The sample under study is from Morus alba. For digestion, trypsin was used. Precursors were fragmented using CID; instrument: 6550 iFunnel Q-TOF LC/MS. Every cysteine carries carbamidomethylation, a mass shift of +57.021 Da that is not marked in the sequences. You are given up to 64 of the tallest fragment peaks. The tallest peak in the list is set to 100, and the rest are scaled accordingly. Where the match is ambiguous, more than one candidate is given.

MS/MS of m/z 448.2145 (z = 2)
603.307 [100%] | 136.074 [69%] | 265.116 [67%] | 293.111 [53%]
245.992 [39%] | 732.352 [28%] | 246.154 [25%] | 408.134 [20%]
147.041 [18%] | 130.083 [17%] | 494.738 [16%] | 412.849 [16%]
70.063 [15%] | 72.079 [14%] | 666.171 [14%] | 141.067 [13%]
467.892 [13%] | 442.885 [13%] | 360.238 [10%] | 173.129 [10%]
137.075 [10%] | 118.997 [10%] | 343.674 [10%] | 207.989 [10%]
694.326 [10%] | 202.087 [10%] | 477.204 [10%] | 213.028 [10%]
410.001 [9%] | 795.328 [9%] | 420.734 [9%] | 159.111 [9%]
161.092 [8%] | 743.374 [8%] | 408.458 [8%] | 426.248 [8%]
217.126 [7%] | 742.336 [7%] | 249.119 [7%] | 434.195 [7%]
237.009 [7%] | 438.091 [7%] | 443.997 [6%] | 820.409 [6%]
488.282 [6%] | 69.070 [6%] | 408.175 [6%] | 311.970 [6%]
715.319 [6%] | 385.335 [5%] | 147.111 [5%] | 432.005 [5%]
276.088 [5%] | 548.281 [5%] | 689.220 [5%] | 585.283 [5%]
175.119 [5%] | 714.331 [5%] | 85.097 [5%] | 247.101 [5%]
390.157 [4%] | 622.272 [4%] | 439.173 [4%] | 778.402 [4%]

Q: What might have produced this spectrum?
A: YQ(+0.98)DELAR [fairly high]

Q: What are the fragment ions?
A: 136.074 [imm. Y], 175.119 [y1], 246.154 [y2], 265.116 [a2], 276.088 [b2-17], 293.111 [b2], 408.134 [b3], 488.282 [y4], 603.307 [y5], 714.331 [y6-18], 715.319 [y6-17], 732.352 [y6]

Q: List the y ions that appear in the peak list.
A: y1, y2, y4, y5 and y6.